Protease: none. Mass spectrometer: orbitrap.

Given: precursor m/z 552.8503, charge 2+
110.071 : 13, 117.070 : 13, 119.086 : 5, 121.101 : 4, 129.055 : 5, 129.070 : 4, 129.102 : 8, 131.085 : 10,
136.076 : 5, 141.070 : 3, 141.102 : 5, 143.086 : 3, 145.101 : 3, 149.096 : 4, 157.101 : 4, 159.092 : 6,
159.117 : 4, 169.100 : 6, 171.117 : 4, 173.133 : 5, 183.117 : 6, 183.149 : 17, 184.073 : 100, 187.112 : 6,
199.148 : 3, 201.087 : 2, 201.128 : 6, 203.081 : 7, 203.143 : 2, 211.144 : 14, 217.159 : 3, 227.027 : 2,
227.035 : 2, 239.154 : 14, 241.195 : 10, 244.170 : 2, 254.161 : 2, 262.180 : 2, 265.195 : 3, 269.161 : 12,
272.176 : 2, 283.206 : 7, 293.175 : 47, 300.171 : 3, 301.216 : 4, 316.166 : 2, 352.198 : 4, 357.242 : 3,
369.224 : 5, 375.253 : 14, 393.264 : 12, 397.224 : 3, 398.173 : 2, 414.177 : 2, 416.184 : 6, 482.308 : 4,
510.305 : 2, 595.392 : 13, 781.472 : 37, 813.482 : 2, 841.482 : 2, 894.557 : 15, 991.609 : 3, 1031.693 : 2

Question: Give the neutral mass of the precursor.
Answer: In daltons, 1103.686, from (m/z − 1.00728) × 2.

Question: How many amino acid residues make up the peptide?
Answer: Residues: 9.

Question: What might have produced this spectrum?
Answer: {"LPIWLIPRP": "99%"}

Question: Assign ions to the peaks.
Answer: 159.092 immonium W, 183.149 a2+, 211.144 b2+, 254.161 y2-H2O+, 352.198 y3-NH3+, 369.224 y3+, 397.224 internal-PIW, 482.308 y4+, 510.305 b4+, 595.392 y5+, 781.472 y6+, 894.557 y7+, 991.609 y8+

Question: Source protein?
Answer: Dolichol kinase (DOLK, Q9UPQ8), residues 417 to 425.